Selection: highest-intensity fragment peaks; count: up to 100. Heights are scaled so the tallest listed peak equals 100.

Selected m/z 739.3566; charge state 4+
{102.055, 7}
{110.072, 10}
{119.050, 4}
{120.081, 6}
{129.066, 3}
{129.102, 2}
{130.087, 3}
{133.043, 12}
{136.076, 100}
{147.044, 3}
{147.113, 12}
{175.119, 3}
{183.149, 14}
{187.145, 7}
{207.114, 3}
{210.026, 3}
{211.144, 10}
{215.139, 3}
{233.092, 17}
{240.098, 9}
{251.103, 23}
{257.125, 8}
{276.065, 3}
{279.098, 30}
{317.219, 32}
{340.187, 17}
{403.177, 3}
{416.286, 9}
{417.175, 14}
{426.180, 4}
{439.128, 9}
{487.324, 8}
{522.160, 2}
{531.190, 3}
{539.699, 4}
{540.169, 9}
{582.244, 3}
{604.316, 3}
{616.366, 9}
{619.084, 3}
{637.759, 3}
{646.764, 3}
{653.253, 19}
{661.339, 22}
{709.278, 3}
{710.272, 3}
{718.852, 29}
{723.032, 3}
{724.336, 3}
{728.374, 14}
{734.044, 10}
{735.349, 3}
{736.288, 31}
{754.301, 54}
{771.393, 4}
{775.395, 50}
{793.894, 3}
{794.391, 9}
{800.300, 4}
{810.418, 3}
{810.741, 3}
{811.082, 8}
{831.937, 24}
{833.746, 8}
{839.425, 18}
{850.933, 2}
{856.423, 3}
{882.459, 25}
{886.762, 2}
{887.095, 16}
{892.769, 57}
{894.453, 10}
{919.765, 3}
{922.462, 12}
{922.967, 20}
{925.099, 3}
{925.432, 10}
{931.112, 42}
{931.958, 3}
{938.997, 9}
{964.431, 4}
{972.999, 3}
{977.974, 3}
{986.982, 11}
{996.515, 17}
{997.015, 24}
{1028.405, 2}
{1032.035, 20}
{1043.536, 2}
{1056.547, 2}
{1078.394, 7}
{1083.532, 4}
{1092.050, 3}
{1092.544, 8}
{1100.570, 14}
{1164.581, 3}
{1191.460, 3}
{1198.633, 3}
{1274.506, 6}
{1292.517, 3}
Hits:
#1 YN[+0.9840]C[+57.0215]STQHADLTIIDNIEEMNFLRR: 99%
Mods: deamidation on N2 and carbamidomethylation on C3
Elemental formula: C125H196N36O43S2
Mass error: +9.3 ppm
Backbone bonds with an ion: 15 of 23
Protein match: C-type lectin domain family 2 member B (CLEC2B, Q92478)
Protein's organism: Homo sapiens
Neutral mass: 2953.397 Da
Stretches of unproven order: T5-Q6, I16-R23
Marked peaks: y(1) at 175.119, y(9)²⁺ at 604.316, y(10)²⁺ at 661.339, y(11)²⁺ at 718.852, y(12)²⁺ at 775.395, y(13)²⁺ at 831.937, y(14)²⁺ at 882.459, y(15)²⁺ at 938.997, y(16)²⁺ at 996.515, y(17)²⁺ at 1032.035, y(18)²⁺ at 1100.570, y(18)³⁺ at 734.044, y(20)³⁺ at 810.418, y(21)³⁺ at 839.425, y(22)³⁺ at 892.769, y(23)³⁺ at 931.112, b(2) at 279.098, b(3) at 439.128, b(9) at 1078.394, b(9)²⁺ at 539.699, b(11) at 1292.517, b(11)²⁺ at 646.764, y(18)-NH3²⁺ at 1092.050, b(9)-NH3²⁺ at 531.190, b(11)-H2O at 1274.506, b(11)-H2O²⁺ at 637.759, a(2) at 251.103, int. LT-CO at 187.145, int. LT at 215.139, int. N[+0.9840]C[+57.0215] at 276.065, Imm-E at 102.055, Imm-H at 110.072, Imm-F at 120.081, Imm-C(cam) at 133.043, Imm-Y at 136.076, y(16)²⁺ isotope at 997.015, y(18)-NH3²⁺ isotope at 1092.544

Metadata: The origin of the sample is Homo sapiens. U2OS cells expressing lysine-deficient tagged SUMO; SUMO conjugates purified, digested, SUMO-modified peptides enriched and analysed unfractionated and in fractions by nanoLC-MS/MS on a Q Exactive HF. Conditions of this sample: strain: U2OS; material: cells; method: Q Exactive HF; fraction: F4. The proteins had been digested by trypsin. The fragments were produced by HCD.